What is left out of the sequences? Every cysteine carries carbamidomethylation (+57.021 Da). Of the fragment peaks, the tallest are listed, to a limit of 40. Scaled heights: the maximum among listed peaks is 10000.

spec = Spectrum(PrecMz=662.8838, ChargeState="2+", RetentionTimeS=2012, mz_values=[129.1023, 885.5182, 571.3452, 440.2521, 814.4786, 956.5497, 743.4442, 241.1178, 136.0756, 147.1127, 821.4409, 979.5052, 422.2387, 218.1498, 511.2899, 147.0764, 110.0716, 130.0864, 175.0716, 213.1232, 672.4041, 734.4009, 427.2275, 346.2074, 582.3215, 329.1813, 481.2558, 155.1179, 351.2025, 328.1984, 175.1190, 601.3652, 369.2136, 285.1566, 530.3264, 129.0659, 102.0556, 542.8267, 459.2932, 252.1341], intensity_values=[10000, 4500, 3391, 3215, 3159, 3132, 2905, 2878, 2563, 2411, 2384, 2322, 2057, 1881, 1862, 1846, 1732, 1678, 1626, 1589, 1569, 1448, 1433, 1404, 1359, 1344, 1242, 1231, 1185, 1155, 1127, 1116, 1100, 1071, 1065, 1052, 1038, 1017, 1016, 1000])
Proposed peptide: [+26.0157]-VDKAAAAAAALQAK
Confidence in the match: 0.90
Lower-ranked matches: none found
Modifications: an acetaldehyde adduct on the N-terminus; Theoretical neutral mass: 1323.7510 Da; Precursor error: +1.5 ppm; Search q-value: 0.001; From protein: Large ribosomal subunit protein uL4 (RPL4, P36578); Organism: Homo sapiens; Neutral mass: 1323.753 Da; Residues the ladder does not order: V1-D2
Fragment assignments:
129.1023 y1-H2O
885.5182 y10
440.2521 b4
814.4786 y9
956.5497 y11
743.4442 y8
241.1178 b2
147.1127 y1
422.2387 b4-H2O
218.1498 y2
511.2899 b5
130.0864 y1-NH3
213.1232 a2
672.4041 y7
346.2074 y3
582.3215 b6
329.1813 y3-NH3
351.2025 b3-H2O
328.1984 y3-H2O
601.3652 y6
369.2136 b3
285.1566 internal-AAAA
530.3264 y5
542.8267 y12++
459.2932 y4

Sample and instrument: The sample derives from Homo sapiens. The study examines PRMT5, a symmetric arginine dimethyltransferase, and its interacting nuclear and mitochondrial proteins in human cells, and evaluates arginine methylation of these partners. Enzymatic digestion was performed using trypsin. These are HCD spectra acquired on Orbitrap Exploris 240.